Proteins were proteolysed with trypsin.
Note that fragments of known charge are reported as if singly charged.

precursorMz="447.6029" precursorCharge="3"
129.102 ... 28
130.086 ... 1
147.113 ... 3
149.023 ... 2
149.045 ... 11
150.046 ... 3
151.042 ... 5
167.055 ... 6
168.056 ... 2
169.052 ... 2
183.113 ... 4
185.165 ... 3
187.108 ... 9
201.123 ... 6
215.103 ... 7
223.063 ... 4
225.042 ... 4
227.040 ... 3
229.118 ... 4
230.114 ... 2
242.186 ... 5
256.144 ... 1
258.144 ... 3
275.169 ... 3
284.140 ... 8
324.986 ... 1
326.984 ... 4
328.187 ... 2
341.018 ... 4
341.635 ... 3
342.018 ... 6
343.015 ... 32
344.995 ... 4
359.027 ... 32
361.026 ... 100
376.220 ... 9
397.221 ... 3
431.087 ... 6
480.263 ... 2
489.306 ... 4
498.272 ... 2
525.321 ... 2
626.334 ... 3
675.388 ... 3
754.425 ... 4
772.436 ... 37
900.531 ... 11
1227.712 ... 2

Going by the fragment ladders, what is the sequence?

Taking the precursor at m/z 447.6029 with its charge of 3+, we get a neutral mass of 1339.787 Da.

The y ladder begins at 19.018 (water plus a proton) and is read from the C-terminus:
y1 147.113: +128.095 = K
y2 275.169: +128.056 = Q
y3 376.220: +101.051 = T
y4 489.306: +113.086 = L/I
y5 675.388: +186.082 = W
y6 772.436: +97.048 = P
y7 900.531: +128.095 = K
y(n) 1227.712: +327.181 = an unread stretch
Gap between the last y ion and the whole peptide (MH+): 113.08 = L/I

We read the b series from the N-terminus, starting from a proton (1.007):
b2 229.118: +228.111 = a gap, perhaps D + L/I, or E + V, or M + P
b3 328.187: +99.069 = V

Across the two ladders, b 229.118 to the complement of y 1227.712: 115.03 = D
Across the two ladders, b 328.187 to the complement of y 900.531: 113.08 = L/I

Matched to LDVLKPWITQK, 1339.786 Da calc. The masses do not tell L from I, so that choice is not read from the ladders.

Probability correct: 99%
Fragment annotation: 129.102 (y1-H2O) | 130.086 (y1-NH3) | 147.113 (y1) | 201.123 (a2) | 229.118 (b2) | 258.144 (y2-NH3) | 275.169 (y2) | 328.187 (b3) | 376.220 (y3) | 397.221 (int(PWI)) | 489.306 (y4) | 498.272 (int(PWIT)) | 525.321 (int(LKPW)) | 626.334 (int(PWITQ)) | 675.388 (y5) | 754.425 (y6-H2O) | 772.436 (y6) | 900.531 (y7) | 1227.712 (y10)